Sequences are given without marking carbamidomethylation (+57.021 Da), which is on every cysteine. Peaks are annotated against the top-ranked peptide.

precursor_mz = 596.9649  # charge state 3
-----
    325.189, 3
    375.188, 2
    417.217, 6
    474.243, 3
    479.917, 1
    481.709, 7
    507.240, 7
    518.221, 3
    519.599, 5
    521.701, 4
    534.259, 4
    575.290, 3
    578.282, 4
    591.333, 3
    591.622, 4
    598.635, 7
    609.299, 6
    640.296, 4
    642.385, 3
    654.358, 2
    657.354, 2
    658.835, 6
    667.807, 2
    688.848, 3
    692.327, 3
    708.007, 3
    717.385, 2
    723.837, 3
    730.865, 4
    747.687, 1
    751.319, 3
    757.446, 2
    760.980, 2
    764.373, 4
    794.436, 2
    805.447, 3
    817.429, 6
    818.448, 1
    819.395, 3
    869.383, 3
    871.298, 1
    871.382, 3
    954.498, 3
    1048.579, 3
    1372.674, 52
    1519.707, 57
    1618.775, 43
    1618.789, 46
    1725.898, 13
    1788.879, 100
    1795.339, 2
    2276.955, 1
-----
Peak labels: 817.429 is y(5), 1372.674 is y(10), 1519.707 is y(11) +M[Oxidation], 507.240 is y(11)(3+), 1618.775 is y(12) +V, 417.217 is b(4), 474.243 is b(5) +G, 1788.879 is prec
Best hit: GIVM[Oxidation]GVDFHYQK[hydroxyisobutyryl]HR
Estimated probability: 0.80
Observed mass: 1787.873 Da

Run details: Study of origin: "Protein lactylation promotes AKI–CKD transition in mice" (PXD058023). Source species: Mus musculus. Sample conditions: material: kidney. Cleaved with trypsin. The measurements were made on timsTOF Pro. Where isotope peaks gave a fragment's charge, it was converted to its singly charged m/z.